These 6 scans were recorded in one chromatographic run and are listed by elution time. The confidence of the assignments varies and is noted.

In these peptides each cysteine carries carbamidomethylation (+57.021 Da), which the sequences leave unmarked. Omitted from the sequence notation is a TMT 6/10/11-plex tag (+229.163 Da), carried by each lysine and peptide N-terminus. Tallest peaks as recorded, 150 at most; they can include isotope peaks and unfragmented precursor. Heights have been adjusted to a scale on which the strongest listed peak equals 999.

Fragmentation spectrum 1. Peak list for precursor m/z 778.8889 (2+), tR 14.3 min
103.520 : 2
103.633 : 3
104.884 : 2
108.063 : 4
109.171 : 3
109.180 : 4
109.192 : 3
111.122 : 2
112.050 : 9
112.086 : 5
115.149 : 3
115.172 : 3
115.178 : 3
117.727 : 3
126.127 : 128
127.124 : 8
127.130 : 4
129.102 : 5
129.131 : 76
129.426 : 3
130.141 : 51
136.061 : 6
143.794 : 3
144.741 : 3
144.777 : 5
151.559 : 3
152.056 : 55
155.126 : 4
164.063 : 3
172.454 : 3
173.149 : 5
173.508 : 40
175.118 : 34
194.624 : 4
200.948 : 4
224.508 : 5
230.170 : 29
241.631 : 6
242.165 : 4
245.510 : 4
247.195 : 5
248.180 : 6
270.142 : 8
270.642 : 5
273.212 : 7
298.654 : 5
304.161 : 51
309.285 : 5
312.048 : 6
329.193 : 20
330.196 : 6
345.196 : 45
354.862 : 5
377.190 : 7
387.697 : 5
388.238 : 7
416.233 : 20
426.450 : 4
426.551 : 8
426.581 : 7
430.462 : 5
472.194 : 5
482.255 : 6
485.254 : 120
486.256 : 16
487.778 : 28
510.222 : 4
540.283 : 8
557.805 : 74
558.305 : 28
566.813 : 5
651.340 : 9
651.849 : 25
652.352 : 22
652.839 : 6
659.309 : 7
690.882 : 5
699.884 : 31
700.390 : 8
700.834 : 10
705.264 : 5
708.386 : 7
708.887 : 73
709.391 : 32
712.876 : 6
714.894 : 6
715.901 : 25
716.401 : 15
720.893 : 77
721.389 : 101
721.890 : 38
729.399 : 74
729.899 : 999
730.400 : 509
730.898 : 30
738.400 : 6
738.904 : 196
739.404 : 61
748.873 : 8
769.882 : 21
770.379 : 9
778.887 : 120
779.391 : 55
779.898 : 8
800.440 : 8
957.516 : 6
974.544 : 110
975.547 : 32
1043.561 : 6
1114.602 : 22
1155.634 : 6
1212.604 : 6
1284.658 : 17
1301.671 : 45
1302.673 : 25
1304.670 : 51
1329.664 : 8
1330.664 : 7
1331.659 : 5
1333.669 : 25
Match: DAS(+79.97)PSKEER (confidence 99%)
PTMs: phosphorylation on S3
Formula: C56[13C]8H108N15[15N]2O25P
Protein: Probable ATP-dependent RNA helicase DDX23 (DDX23, Q9BUQ8)
Protein positions: 12-20
Taxon: Homo sapiens
Peak annotations:
729.90,prec-H3PO4^2
730.40,prec-H3PO4^2 isotope
126.13,tag reporter
778.89,prec^2
485.25,b3-H3PO4
974.54,y6
129.13,tag reporter
557.81,y8-H3PO4^2
779.39,prec^2 isotope
130.14,tag reporter
304.16,y2
345.20,b1
175.12,y1
975.55,y6 isotope
730.90,prec-H3PO4^2 2nd isotope
230.17,tag ion
487.78,y6^2
558.31,y8-H3PO4^2 isotope
1114.60,y8-H3PO4
769.88,prec-H2O^2
416.23,b2
486.26,b3-H3PO4 isotope
770.38,prec-H2O^2 isotope
127.12,tag reporter
779.90,prec^2 2nd isotope
388.24,a2
1155.63,b7-H3PO4
1043.56,y7-H3PO4
957.52,y6-NH3
112.09,imm(R-NH3)
127.13,tag reporter

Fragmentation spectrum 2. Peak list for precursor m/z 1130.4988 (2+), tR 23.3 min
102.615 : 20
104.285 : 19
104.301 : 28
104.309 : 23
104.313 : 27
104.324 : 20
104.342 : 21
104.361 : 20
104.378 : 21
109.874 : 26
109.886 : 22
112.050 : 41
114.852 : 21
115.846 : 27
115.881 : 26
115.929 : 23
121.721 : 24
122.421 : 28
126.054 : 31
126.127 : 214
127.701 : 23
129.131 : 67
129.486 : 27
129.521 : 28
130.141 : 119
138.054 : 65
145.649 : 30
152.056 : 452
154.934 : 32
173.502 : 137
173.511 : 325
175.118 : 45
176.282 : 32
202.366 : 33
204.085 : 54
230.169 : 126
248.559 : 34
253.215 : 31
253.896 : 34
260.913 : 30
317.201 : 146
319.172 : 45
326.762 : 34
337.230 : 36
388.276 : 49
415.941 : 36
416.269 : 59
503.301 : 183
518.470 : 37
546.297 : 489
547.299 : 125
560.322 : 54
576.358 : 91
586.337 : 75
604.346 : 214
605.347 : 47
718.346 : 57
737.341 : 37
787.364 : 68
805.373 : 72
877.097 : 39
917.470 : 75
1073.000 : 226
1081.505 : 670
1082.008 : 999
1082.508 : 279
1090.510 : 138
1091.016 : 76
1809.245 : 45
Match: SVSTPSEAGS(+79.97)QDSGDGAVGSR (confidence 80%) or SVSTPSEAGSQDS(+79.97)GDGAVGSR (confidence 15%)
Positional isomers that this scan does not fully resolve.
Protein: Cytoplasmic dynein 1 intermediate chain 2 (DYNC1I2, Q13409)
Protein positions: 92-112
Taxon: Homo sapiens
Peak annotations, taking the likeliest candidate:
1082.01,prec-H3PO4^2 isotope
1081.51,prec-H3PO4^2
546.30,y6
1082.51,prec-H3PO4^2 2nd isotope
126.13,tag reporter
604.35,b4
503.30,b3
317.20,b1
230.17,tag ion
547.30,y6 isotope
130.14,tag reporter
586.34,b4-H2O
917.47,b7
805.37,y9
787.36,y9-H2O
129.13,tag reporter
416.27,b2
718.35,y8
388.28,a2
605.35,b4 isotope
319.17,y3
175.12,y1

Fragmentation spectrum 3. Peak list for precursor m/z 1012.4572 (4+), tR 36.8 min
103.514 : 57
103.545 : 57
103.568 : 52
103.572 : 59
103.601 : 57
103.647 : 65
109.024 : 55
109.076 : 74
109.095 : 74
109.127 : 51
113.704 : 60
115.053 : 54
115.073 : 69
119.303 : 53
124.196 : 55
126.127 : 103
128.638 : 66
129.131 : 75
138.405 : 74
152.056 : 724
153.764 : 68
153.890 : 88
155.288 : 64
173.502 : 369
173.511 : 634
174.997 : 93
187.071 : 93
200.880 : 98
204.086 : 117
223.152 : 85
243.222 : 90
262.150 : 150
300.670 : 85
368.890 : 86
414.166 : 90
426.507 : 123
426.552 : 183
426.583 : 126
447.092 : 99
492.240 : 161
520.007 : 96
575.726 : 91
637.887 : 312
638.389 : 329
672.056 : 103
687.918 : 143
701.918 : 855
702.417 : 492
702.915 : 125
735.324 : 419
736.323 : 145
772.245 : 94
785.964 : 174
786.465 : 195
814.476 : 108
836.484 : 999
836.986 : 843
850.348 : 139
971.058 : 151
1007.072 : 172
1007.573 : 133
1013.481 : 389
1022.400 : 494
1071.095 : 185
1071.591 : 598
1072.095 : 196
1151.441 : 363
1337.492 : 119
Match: LSESSALKQPATPTAAESS(+79.97)EGEGEEGDDGGETESR (confidence 45%) or LSESSALKQPATPTAAES(+79.97)SEGEGEEGDDGGETESR (confidence 45%)
Positional isomers that this scan does not fully resolve.
Protein: ATPase WRNIP1 (WRNIP1, Q96S55)
Protein positions: 74-108
Taxon: Homo sapiens
Peak annotations, taking the likeliest candidate:
836.48,b12^2
701.92,b9^2
836.99,b12^2 isotope
1022.40,y10
702.42,b9^2 isotope
735.32,y7
1151.44,y11
638.39,b8^2 isotope
637.89,b8^2
786.47,b11^2 isotope
1071.10,b17^2
785.96,b11^2
492.24,y4
971.06,b15^2
262.15,y2
736.32,y7 isotope
850.35,y8
702.92,b9^2 2nd isotope
126.13,tag reporter
187.07,int(EG)
129.13,tag reporter

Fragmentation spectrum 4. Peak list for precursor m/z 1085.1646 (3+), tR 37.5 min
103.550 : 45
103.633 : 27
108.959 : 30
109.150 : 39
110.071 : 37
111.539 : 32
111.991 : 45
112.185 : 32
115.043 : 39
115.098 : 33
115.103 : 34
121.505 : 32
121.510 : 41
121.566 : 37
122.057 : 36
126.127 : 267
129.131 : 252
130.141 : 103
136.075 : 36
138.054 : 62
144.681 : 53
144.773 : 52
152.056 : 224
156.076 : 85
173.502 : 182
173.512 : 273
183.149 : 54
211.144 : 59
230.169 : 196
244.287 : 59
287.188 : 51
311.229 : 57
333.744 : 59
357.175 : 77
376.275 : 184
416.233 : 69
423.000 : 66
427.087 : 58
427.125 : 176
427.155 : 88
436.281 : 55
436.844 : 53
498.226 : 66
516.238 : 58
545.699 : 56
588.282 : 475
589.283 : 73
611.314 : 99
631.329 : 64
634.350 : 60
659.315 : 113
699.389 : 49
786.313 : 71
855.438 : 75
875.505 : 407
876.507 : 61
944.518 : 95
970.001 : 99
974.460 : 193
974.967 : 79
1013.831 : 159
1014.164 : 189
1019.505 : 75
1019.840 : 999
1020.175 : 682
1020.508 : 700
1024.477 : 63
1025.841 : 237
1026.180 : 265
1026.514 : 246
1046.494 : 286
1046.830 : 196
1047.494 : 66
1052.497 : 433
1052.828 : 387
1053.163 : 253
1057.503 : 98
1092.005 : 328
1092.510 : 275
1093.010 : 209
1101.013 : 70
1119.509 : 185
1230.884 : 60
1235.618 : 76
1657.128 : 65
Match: GEGDAPFSEPGTTSTQRPS(+79.97)S(+79.97)PETATK (confidence 75%)
Peak annotations:
588.28,b4
1052.50,prec-H3PO4^3
875.51,y6
1052.83,prec-H3PO4^3 isotope
126.13,tag reporter
1053.16,prec-H3PO4^3 2nd isotope
129.13,tag reporter
230.17,tag ion
974.46,b17^2
1119.51,b9
376.28,y1
659.32,b5
130.14,tag reporter
1057.50,b19-H3PO4^2
944.52,y7-H3PO4
974.97,b17^2 isotope
357.18,int(PGTT)
589.28,b4 isotope
416.23,b2
1024.48,y7-H2O
876.51,y6 isotope
287.19,b1

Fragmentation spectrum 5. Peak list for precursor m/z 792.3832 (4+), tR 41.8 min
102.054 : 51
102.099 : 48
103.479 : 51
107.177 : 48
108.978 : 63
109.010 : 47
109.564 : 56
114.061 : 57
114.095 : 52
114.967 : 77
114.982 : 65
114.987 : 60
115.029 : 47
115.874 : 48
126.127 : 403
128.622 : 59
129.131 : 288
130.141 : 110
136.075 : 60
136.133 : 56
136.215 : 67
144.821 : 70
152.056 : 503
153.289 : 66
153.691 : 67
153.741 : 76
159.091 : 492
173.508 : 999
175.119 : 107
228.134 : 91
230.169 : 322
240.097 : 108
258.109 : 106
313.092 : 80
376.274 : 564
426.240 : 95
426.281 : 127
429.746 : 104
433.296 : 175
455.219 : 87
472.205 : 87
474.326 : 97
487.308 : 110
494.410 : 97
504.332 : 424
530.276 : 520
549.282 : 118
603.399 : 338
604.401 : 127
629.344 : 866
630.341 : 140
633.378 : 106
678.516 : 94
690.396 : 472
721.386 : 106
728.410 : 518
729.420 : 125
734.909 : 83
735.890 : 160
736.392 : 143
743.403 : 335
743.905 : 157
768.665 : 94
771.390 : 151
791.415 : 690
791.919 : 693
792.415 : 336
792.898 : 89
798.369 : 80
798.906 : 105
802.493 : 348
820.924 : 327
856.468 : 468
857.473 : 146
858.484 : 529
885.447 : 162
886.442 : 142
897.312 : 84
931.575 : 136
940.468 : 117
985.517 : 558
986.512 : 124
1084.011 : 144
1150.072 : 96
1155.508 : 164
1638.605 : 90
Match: GQDVVQEWQETS(+79.97)PTREEPAGEQK (confidence 90%) or GQDVVQEWQET(+79.97)SPTREEPAGEQK (confidence 5%)
Positional isomers that this scan does not fully resolve.
PTMs: phosphorylation on S12
Formula: C126[13C]8H211N34[15N]2O50P
Protein: Microtubule-associated protein 1A (MAP1A, P78559)
Protein positions: 1643-1665
Taxon: Homo sapiens
Peak annotations, taking the likeliest candidate:
629.34,b4
376.27,y1
985.52,b7
858.48,y6
530.28,b3
728.41,b5
159.09,imm(W)
690.40,y4
856.47,b6
504.33,y2
126.13,tag reporter
820.92,y13-H3PO4^2
230.17,tag ion
129.13,tag reporter
885.45,y14-H3PO4^2
735.89,y11^2
857.47,b6 isotope
736.39,y11^2 isotope
729.42,b5 isotope
986.51,b7 isotope
487.31,y2-NH3
130.14,tag reporter
240.10,int(QE-H2O)
633.38,y3
258.11,int(QE)
429.75,y6^2
228.13,int(VQ)
102.05,imm(E)

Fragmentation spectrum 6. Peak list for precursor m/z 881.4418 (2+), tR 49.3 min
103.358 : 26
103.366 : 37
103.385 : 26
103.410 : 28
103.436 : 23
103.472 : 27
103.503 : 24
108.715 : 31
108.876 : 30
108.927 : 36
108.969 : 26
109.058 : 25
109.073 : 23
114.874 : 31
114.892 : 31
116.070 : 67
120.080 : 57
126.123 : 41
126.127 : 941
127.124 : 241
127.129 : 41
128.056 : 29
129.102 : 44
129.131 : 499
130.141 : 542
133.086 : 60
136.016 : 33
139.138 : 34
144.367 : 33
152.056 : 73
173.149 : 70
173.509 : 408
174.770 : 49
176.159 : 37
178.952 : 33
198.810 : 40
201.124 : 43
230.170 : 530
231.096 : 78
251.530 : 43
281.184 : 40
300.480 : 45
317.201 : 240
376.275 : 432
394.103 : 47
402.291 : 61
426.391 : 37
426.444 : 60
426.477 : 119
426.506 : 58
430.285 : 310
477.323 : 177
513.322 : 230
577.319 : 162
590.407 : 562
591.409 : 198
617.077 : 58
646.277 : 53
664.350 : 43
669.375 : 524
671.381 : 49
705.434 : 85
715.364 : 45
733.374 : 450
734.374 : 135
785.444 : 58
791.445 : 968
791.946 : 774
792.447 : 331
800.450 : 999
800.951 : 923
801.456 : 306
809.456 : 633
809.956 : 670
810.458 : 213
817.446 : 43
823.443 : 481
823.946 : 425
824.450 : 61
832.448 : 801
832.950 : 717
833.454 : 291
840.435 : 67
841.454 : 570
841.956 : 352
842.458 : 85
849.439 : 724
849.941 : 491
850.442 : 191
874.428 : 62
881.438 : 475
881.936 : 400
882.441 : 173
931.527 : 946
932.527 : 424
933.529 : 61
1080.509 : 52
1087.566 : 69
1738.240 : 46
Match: SLM(+15.99)SS(+79.97)PEDLTK (confidence 98%)
PTMs: oxidation on M3 and phosphorylation on S5
Formula: C66[13C]8H127N14[15N]2O28PS
Protein: Microtubule-associated protein 1B (MAP1B, P46821)
Protein positions: 828-838
Taxon: Homo sapiens
Peak annotations:
931.53,y6
126.13,tag reporter
832.45,prec-H3PO4^2
849.44,prec-CH4SO^2
832.95,prec-H3PO4^2 isotope
590.41,y3
130.14,tag reporter
230.17,tag ion
129.13,tag reporter
849.94,prec-CH4SO^2 isotope
881.44,prec^2
733.37,b5-H3PO4
376.28,y1
932.53,y6 isotope
881.94,prec^2 isotope
430.29,b2
833.45,prec-H3PO4^2 2nd isotope
127.12,tag reporter
317.20,b1
513.32,b3-CH4SO
591.41,y3 isotope
850.44,prec-CH4SO^2 2nd isotope
477.32,y2
882.44,prec^2 2nd isotope
577.32,b3
734.37,b5-H3PO4 isotope
705.43,y4
933.53,y6 2nd isotope
402.29,a2
1080.51,y7-H2O
664.35,b4
817.45,y5-NH3
126.12,tag reporter
127.13,tag reporter

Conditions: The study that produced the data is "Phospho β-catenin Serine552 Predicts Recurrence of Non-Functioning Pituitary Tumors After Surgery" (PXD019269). The sample material stems from Homo sapiens. Phosphoproteomic comparison of non-functioning pituitary neuroendocrine tumours grouped as non-invasive/non-recurrent, invasive and recurrent, aiming to find phosphorylation markers of recurrence after surgery. Tumour lysates were pooled per subgroup, TMT 4-plex labelled, combined, fractionated into 12 fractions and each fraction run in duplicate. Recorded for this sample: material: pituitary tumour tissue; clinical group: non-functioning pituitary tumour; extract: TiO2 phosphopeptide enrichment; tmt channels: non-invasive/non-recurrent (126), invasive (127, 129), recurrent (130); fraction: bRPLC fraction 4. Proteins were digested with trypsin. Spectra from LTQ Orbitrap, fragmentation method HCD.